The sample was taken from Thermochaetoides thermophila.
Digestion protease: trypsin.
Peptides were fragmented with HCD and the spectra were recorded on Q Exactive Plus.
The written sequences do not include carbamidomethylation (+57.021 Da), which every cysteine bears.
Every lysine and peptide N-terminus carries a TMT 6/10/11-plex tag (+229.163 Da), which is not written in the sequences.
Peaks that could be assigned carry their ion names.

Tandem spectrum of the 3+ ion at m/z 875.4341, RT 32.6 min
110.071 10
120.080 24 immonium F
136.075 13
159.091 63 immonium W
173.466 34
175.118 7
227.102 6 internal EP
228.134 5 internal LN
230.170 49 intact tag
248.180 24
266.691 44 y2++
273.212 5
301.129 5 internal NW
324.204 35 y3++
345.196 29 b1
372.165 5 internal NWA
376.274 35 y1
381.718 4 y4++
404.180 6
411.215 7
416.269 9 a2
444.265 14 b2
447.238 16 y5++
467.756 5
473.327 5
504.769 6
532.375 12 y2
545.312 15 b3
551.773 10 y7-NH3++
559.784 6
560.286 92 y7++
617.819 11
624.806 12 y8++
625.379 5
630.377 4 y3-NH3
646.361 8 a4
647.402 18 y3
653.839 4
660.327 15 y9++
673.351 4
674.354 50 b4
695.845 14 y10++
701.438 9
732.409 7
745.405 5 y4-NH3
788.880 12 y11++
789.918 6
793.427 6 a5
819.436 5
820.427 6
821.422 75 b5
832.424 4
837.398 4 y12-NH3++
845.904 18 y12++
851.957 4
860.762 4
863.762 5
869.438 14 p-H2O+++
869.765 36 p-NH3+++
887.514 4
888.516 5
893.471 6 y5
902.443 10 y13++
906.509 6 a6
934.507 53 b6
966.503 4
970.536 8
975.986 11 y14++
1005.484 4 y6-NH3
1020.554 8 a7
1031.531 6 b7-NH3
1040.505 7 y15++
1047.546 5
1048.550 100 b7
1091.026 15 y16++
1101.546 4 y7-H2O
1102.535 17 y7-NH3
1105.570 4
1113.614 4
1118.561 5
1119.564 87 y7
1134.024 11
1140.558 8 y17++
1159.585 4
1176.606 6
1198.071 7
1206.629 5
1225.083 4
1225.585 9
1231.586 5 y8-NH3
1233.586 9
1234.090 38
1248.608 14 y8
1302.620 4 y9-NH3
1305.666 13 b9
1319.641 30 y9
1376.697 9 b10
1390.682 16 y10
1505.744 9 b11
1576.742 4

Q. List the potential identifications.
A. DVTEFLNWAAEPEMDDRK
Confidence: 0.99

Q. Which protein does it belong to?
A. quinol--cytochrome-c reductase (CTHT_0059510, G0SES2, Chaetomium thermophilum), residues 260 to 277.

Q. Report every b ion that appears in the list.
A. b1, b2, b3, b4, b5, b6, b7, b9, b10 and b11.